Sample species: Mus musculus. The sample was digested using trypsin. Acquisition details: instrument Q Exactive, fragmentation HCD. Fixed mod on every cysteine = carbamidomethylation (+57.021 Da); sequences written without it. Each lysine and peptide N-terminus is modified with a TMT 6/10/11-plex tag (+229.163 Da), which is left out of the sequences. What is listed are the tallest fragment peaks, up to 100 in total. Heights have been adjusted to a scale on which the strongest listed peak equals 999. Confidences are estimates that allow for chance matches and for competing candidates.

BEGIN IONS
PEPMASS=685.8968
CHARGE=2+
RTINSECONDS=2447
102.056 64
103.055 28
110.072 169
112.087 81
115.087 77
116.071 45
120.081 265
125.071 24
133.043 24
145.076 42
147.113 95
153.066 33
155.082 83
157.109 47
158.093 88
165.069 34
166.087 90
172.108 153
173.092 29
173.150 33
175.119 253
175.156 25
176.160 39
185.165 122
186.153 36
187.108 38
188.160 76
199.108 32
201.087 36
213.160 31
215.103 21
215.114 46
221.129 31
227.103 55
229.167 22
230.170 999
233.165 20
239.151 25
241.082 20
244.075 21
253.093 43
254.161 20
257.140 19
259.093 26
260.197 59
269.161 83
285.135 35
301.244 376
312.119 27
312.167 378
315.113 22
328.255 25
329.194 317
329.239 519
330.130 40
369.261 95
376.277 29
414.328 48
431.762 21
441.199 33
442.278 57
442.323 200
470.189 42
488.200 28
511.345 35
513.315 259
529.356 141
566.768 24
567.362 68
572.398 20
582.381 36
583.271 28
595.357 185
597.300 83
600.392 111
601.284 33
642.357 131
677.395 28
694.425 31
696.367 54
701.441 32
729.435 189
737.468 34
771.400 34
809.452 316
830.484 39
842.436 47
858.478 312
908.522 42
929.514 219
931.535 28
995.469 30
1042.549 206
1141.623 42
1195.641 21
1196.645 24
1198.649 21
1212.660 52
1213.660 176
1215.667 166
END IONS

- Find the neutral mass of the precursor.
  It is 1369.779 Da, since (m/z − 1.00728) × 2 gives that value.

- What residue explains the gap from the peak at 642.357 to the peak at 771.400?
  With a residue mass of 129.043, glutamate (E) matches the gap of 129.043.

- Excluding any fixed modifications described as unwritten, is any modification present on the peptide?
  No, none.

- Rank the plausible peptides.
  1) VISAEEALPGR [0.99]

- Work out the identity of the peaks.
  [(102.056, "immonium E"), (112.087, "immonium R-NH3"), (155.082, "internal PG"), (157.109, "y1-H2O"), (158.093, "y1-NH3"), (173.092, "internal AE-CO"), (175.119, "y1"), (201.087, "internal AE"), (215.114, "y2-NH3"), (230.170, "tag ion"), (241.082, "internal EE-H2O"), (259.093, "internal EE"), (301.244, "a1"), (312.119, "internal AEE-H2O"), (312.167, "y3-NH3"), (329.194, "y3"), (329.239, "b1"), (330.130, "internal AEE"), (414.328, "a2"), (442.278, "y4"), (442.323, "b2"), (511.345, "b3-H2O"), (513.315, "y5"), (529.356, "b3"), (572.398, "a4"), (582.381, "b4-H2O"), (600.392, "b4"), (642.357, "y6"), (701.441, "a5"), (729.435, "b5"), (771.400, "y7"), (830.484, "a6"), (842.436, "y8"), (858.478, "b6"), (929.514, "b7"), (1042.549, "y10")]

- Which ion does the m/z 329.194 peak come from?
  m/z 329.194, ion y3, the last 3 residues (PGR), charge 1+.